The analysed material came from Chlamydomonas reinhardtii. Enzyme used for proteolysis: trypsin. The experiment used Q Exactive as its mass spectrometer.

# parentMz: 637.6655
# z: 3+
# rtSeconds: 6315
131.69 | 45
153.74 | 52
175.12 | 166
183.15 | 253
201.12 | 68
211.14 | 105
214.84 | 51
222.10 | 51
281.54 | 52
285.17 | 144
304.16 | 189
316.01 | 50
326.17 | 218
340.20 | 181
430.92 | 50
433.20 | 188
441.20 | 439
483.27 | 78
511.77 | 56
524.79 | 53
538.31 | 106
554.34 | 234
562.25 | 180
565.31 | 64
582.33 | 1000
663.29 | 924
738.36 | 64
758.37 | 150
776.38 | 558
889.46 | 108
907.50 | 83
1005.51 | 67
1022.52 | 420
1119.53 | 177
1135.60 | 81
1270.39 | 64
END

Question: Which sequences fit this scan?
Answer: QRPTVPIDDLLTEEER, 99%

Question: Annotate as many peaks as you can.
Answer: 175.12 y1, 304.16 y2, 433.20 y3, 562.25 y4, 663.29 y5, 776.38 y6, 889.46 y7, 285.17 b2, 483.27 b4, 582.33 b5, 340.20 b6^2+, 907.50 b8, 1022.52 b9, 511.77 b9^2+, 1135.60 b10, 758.37 y6-H2O, 565.31 b5-NH3, 1005.51 b9-NH3, 554.34 a5, 183.15 int. PI-CO, 201.12 int. TV, 211.14 int. PI, 326.17 int. PID, 441.20 int. PIDD

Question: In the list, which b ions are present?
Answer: b2, b4, b5, b6, b8, b9 and b10.

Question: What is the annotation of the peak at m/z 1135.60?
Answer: m/z 1135.60 is b10: the first 10 residues (QRPTVPIDDL), charge 1+.

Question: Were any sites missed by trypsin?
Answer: The peptide contains none.